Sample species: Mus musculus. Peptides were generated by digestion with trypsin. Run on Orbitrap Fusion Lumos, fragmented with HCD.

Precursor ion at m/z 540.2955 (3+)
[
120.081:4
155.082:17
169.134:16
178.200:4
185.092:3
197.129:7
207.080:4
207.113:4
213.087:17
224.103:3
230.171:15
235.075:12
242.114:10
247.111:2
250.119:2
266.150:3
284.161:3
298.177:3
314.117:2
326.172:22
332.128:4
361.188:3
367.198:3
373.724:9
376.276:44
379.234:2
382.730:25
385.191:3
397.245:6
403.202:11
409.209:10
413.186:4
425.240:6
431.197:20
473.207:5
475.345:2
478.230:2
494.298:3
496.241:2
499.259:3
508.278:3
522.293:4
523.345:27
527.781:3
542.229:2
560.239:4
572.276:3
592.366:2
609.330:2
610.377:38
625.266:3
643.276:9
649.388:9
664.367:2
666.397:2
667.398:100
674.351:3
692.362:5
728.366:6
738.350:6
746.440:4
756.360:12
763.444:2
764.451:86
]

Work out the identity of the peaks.
imm. F (120.081), int PG (155.082), int PV-CO (169.134), int SP (185.092), int PV (197.129), a(2) (207.080), int PD (213.087), int PGS-H2O (224.103), cleaved tag (230.171), b(2) (235.075), int PGS (242.114), int SPV-H2O (266.150), int SPV (284.161), b(3)-H2O (314.117), int PDL (326.172), b(3) (332.128), b(4)-CH4SO (367.198), y(5)-H2O(2+) (373.724), y(1) (376.276), y(5)(2+) (382.730), a(4) (403.202), int PVPD (409.209), b(4)-H2O (413.186), int VPDL (425.240), b(4) (431.197), int PVPDL (522.293), y(2) (523.345), y(3)-H2O (592.366), y(3) (610.377), b(6)-H2O (625.266), b(6) (643.276), y(4)-H2O (649.388), y(4) (667.398), b(7)-CH4SO (692.362), a(7) (728.366), b(7)-H2O (738.350), y(5)-H2O (746.440), b(7) (756.360), y(5) (764.451)

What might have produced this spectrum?
M(+15.99)SPVPDLVPGSFK(+229.16) (99%)

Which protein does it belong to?
Fibrinogen alpha chain (Fga, E9PV24), residues 227 to 239 (not unique: other genes encoding it, 1).

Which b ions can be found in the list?
b2, b3, b4, b6 and b7.

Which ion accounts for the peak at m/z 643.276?
What appears at m/z 643.276 is b(6), namely the first 6 residues (MSPVPD), charge 1+.

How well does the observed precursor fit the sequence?
Compared with the calculated m/z (540.2952), the error amounts to +0.5 ppm.